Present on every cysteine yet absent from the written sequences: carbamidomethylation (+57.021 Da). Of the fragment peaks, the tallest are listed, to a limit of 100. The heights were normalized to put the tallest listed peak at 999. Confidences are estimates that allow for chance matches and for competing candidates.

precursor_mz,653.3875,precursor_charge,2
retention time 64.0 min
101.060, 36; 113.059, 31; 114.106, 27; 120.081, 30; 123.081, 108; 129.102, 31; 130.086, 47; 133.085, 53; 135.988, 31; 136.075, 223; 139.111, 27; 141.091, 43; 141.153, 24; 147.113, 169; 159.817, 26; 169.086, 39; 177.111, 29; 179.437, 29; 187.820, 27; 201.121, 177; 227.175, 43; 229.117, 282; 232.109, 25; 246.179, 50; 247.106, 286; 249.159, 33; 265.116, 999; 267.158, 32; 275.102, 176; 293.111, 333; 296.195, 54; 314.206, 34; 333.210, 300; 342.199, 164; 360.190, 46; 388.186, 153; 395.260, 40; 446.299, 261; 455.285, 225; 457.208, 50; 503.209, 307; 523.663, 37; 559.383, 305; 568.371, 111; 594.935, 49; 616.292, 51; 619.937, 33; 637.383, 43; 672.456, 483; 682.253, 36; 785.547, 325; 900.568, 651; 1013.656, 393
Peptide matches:
1) EYIDILLLSVK	0.99
Modifications: none; Elemental formula: C62H104N12O18; Monoisotopic mass: 1304.7592 Da; Error: +1.0 ppm; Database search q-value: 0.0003; Protein's organism: Bacillus subtilis; Observed mass: 1304.760 Da
Peak labels:
147.11  y1
246.18  y2
333.21  y3
446.30  y4
559.38  y5
672.46  y6
785.55  y7
900.57  y8
1013.66  y9
293.11  b2
129.10  y1-H2O
130.09  y1-NH3
275.10  b2-H2O
388.19  b3-H2O
503.21  b4-H2O
616.29  b5-H2O
265.12  a2
201.12  internal LS
227.18  internal IL
229.12  internal ID
296.20  internal LLS-H2O
314.21  internal LLS
342.20  internal IDI
455.29  internal IDIL
136.08  Y immonium

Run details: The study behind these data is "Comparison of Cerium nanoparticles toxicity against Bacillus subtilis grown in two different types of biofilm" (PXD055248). In terms of species, the sample is from Bacillus subtilis. The sample: strain: NCIB3610. Peptides were produced with trypsin as the protease. Acquisition instrument: Q Exactive.